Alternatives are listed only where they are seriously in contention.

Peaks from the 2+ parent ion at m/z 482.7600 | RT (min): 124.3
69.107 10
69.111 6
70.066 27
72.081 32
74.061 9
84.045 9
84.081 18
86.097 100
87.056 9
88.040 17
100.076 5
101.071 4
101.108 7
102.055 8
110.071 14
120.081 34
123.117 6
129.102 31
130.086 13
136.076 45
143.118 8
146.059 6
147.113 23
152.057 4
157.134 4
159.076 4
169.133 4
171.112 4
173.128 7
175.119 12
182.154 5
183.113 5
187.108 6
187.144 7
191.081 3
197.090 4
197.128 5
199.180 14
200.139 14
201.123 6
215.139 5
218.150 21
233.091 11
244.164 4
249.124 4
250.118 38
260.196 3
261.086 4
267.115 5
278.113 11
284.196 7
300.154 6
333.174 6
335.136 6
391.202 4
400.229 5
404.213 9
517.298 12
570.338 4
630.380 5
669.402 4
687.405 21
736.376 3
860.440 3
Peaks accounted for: [(147.11, "y1"), (218.15, "y2"), (333.17, "y3"), (404.21, "y4"), (517.30, "y5"), (630.38, "y6"), (687.41, "y7"), (278.11, "b2"), (335.14, "b3"), (129.10, "y1-H2O"), (130.09, "y1-NH3"), (200.14, "y2-H2O"), (201.12, "y2-NH3"), (261.09, "b2-NH3"), (87.06, "a1"), (250.12, "a2"), (143.12, "internal-GI-CO"), (171.11, "internal-GI"), (284.20, "internal-GIL"), (300.15, "internal-LAD"), (84.08, "imm K-NH3"), (86.10, "imm L/I"), (88.04, "imm D"), (101.11, "imm K"), (136.08, "imm Y")]
Top hit: NYGILADAK, probability 0.99
Modifications: none | Calculated monoisotopic mass: 963.5025 Da | Share of listed intensity explained: 59% | Protein: Apoptosis inhibitor 5 (api5, R4GDP5) | Protein positions: 11-19 | Species: Danio rerio

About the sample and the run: This sample is of Danio rerio origin. Proteomics of whole brain homogenates from zebrafish larvae carrying the gabra1 sa43718 nonsense allele compared with wildtype siblings. Pools of nine brains per genotype with two biological replicates were analysed to find proteins with abnormal expression after loss of gabra1 function. Protein digestion was performed with trypsin. Instrument of acquisition: Q Exactive.